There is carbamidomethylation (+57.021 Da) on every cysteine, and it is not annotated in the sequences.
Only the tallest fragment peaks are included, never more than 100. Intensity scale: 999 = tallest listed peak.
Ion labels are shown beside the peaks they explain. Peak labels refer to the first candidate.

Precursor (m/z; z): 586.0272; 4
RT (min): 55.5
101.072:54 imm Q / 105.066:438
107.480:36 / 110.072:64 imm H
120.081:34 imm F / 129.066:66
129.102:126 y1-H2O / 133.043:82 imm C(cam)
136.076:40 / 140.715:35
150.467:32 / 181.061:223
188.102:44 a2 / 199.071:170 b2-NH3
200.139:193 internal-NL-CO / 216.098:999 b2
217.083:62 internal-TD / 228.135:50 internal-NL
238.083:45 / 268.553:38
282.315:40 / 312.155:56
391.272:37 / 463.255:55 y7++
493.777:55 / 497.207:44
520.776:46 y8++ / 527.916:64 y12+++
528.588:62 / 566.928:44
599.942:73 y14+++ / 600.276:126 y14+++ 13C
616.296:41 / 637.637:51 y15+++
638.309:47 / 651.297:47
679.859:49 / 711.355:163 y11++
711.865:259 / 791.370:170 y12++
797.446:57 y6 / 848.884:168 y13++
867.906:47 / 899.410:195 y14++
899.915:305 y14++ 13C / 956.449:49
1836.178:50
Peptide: SQTNLTDCPFHDQPHLM(ox)RK
Conf.: 98%
Alternative assignments: none
Modifications: oxidation on M17; Molecular formula: C98H153N31O32S2; Calculated monoisotopic mass: 2340.0739 Da; Mass error: +2.5 ppm; Bond coverage: 9 of 18; Protein: Cystatin-C (Cst3, P21460); Taxon: Mus musculus; Residues the ladder does not order: S1-Q2, T3-N4, P9-H11, P14-K19

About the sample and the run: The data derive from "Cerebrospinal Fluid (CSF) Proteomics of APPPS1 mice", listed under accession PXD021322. Taxonomy: Mus musculus. Sample conditions: material: cerebrospinal fluid; time: adult. Cleaved with trypsin. Fragmentation was carried out by HCD, with Q Exactive as the instrument.